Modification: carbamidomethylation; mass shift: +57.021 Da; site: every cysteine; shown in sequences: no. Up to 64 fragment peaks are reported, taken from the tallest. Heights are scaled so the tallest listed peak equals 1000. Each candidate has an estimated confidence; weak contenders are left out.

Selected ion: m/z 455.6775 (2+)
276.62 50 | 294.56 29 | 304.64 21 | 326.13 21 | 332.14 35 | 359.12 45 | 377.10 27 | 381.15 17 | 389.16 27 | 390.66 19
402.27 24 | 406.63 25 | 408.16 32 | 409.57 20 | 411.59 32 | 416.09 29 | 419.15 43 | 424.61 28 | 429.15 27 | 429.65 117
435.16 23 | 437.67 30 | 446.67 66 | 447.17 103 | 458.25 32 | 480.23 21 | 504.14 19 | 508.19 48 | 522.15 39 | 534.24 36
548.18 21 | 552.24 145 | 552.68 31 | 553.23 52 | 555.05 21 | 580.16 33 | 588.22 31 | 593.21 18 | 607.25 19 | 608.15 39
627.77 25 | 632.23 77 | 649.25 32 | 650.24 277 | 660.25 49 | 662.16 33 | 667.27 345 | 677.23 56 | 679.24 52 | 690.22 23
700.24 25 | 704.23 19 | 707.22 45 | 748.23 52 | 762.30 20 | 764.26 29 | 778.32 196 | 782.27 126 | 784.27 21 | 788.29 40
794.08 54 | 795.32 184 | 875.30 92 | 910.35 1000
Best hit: unknown

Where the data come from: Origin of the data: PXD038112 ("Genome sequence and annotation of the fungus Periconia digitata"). Origin (species): Periconia digitata. Proteolytic enzyme: trypsin. Which instrument? timsTOF Pro.